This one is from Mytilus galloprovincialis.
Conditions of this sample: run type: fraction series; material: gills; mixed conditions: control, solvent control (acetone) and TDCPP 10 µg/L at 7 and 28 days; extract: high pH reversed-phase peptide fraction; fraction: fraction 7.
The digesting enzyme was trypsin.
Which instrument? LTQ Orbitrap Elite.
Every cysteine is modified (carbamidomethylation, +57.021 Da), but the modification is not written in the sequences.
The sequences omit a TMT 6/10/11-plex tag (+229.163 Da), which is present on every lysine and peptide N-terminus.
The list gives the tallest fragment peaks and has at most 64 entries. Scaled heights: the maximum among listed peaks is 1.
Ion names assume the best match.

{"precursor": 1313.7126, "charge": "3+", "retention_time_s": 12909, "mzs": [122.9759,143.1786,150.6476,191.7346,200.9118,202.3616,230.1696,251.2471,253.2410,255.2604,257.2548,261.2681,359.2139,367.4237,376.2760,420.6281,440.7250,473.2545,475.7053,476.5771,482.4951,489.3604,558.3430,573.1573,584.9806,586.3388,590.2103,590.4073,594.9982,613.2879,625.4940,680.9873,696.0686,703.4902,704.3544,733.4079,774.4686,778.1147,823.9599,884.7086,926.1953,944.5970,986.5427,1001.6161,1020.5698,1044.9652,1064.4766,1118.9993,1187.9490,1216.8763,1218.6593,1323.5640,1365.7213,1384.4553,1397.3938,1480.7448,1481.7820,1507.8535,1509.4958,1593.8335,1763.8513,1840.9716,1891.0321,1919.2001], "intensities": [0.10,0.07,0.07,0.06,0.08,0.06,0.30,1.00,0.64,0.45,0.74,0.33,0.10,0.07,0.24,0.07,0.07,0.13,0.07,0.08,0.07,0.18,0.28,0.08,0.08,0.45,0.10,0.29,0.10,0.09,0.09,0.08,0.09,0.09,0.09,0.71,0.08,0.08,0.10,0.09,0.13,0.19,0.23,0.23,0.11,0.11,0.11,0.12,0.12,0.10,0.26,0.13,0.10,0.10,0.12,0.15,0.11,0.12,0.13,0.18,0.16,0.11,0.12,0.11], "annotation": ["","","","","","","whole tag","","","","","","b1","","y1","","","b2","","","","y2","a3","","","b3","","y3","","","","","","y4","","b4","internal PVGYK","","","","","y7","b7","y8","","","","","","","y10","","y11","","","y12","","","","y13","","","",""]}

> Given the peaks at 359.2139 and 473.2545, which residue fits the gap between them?
The residue mass of asparagine (N) is 114.0429, which matches the gap of 114.0406.

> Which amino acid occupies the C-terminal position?
Lysine, i.e. K.

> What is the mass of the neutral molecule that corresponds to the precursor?
Result 3938.116 Da; calc: (m/z − 1.00728) × 3.

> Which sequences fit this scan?
ENLFPVGYKEPDAITNVLDFGCGPGSLTIK
How sure: confident
Other possibilities: none